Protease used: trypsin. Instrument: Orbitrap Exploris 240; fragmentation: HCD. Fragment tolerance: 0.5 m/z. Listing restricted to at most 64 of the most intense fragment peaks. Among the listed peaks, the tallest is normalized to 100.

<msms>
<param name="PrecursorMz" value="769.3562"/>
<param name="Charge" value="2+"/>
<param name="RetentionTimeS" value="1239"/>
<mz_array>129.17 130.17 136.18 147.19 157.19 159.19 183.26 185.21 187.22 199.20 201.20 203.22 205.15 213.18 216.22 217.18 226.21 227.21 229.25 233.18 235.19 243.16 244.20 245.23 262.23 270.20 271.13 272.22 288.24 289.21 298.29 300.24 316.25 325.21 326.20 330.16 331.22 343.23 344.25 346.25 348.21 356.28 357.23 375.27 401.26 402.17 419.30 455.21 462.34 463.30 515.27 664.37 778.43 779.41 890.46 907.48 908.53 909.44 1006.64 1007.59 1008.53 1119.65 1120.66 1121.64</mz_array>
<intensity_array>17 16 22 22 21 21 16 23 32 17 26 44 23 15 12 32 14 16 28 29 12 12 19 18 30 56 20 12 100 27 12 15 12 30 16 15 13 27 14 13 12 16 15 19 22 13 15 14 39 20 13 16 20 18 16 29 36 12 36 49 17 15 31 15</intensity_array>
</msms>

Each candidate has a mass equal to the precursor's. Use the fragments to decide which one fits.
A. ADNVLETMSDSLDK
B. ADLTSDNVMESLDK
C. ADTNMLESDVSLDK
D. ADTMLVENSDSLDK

D

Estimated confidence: secure
Peak assignments:
288.24,b3
270.20,b3-H2O
462.34,y4
1006.64,y9
187.22,b2
262.23,y2
907.48,y8
147.19,y1
401.26,b4-H2O
159.19,a2
778.43,y7
244.20,y2-H2O
375.27,y3
129.17,y1-H2O
664.37,y6
890.46,y8-NH3
1119.65,y10
419.30,b4